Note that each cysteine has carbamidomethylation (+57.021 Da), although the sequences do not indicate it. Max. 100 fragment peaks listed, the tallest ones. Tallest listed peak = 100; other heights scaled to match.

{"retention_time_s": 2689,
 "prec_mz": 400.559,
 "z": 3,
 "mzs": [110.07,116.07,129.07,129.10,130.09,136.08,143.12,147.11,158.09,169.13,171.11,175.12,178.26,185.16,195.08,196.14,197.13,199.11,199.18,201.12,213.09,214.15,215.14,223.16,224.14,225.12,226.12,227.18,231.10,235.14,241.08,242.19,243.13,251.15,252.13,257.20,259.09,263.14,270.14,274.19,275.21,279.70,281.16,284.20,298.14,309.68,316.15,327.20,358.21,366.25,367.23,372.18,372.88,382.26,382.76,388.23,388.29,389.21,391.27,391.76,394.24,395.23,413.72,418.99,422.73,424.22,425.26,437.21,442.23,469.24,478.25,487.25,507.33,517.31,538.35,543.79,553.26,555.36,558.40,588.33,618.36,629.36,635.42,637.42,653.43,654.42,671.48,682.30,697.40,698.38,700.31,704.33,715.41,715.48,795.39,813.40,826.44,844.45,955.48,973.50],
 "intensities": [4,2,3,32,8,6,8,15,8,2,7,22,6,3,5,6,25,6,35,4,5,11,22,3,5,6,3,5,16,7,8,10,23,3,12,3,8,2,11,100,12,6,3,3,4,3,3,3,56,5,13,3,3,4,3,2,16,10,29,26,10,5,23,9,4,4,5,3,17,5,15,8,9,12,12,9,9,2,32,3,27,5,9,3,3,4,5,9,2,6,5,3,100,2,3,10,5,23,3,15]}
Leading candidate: IIEEPTKDVR 0.99
Calculated monoisotopic mass: 1198.6558 Da; Matched intensity: 55%; Bond coverage: 9 of 9; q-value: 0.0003; Protein: Uncharacterized protein YGR266W (YGR266W, P53326); Residues: 525-534; Protein's organism: Saccharomyces cerevisiae; Precursor neutral mass: 1198.655 Da
Peak annotations: 158.09: y1-17, 171.11: int PT-28, 175.12: y1, 199.11: int PT, 199.18: a2, 215.14: int IE-28, 225.12: int IE-18, 227.18: b2, 231.10: int EE-28, 241.08: int EE-18, 243.13: int IE, 259.09: int EE, 274.19: y2, 309.68: y5(2+), 327.20: int PTK, 358.21: y6(2+), 372.18: int IEE, 389.21: y3, 413.72: y7-18(2+), 422.73: y7(2+), 442.23: int PTKD, 478.25: y8-18(2+), 487.25: y8(2+), 517.31: y4, 543.79: y9(2+), 618.36: y5, 697.40: y6-18, 698.38: y6-17, 715.41: y6, 826.44: y7-18, 844.45: y7, 955.48: y8-18, 973.50: y8

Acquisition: Biological source: Saccharomyces cerevisiae. Sample conditions: material: recombinant full-length Sgo1 with condensin holo-complex; treatment: BS3 crosslinking; extract: gel band, GluC then trypsin digest. Cleaved with trypsin. Spectrometer: Orbitrap Fusion Lumos.